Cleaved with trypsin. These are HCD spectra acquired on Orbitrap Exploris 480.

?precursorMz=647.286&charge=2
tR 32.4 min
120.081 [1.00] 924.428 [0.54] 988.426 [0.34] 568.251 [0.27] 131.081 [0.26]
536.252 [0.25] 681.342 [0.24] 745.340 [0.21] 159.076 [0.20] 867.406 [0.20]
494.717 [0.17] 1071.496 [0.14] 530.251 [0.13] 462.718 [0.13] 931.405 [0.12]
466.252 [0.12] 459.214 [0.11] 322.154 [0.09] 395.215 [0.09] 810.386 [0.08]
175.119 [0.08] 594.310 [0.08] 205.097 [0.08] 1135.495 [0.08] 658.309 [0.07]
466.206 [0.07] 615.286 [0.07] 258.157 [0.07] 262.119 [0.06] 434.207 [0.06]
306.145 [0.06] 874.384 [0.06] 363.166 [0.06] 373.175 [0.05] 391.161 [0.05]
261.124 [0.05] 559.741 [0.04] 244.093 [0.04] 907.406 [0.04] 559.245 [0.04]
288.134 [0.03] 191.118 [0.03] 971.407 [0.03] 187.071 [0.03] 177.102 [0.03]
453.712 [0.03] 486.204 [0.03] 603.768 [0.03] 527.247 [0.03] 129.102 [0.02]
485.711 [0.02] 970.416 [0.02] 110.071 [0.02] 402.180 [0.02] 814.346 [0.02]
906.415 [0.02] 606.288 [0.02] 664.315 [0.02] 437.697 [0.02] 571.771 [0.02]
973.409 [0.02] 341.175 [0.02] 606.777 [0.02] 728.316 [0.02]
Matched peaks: 175.119 y1 +R | 322.154 y2 +M(+15.99) | 459.214 y3 +H | 530.251 y4 +A | 658.309 y5 +Q | 745.340 y6 +S | 373.175 y6²⁺ | 874.384 y7 +E | 437.697 y7²⁺ | 931.405 y8 +G | 466.206 y8²⁺ | 988.426 y9 +G | 494.717 y9²⁺ | 1135.495 y10 +F | 568.251 y10²⁺ | 603.768 y11²⁺ +A | 159.076 b2 +SA | 306.145 b3 +F | 363.166 b4 +G | 258.157 y2-CH4SO | 395.215 y3-CH4SO | 466.252 y4-CH4SO | 594.310 y5-CH4SO | 681.342 y6-CH4SO | 728.316 y6-NH3 | 341.175 y6-CH4SO²⁺ | 810.386 y7-CH4SO | 867.406 y8-CH4SO | 434.207 y8-CH4SO²⁺ | 924.428 y9-CH4SO | 970.416 y9-H2O | 971.407 y9-NH3 | 462.718 y9-CH4SO²⁺ | 485.711 y9-H2O²⁺ | 486.204 y9-NH3²⁺ | 1071.496 y10-CH4SO | 536.252 y10-CH4SO²⁺ | 559.245 y10-H2O²⁺ | 559.741 y10-NH3²⁺ | 571.771 y11-CH4SO²⁺ | 288.134 b3-H2O | 402.180 b5-H2O | 131.081 a2 | 615.286 precursor-CH4SO²⁺ | 177.102 int FG-CO | 187.071 int GE | 205.097 int FG | 244.093 int GGE | 262.119 int FGG | 391.161 int FGGE | 110.071 H immonium | 120.081 F immonium
Potential peptides:
- SAFGGESQAHM(+15.99)R 99%
Elemental formula: C52H80N18O19S | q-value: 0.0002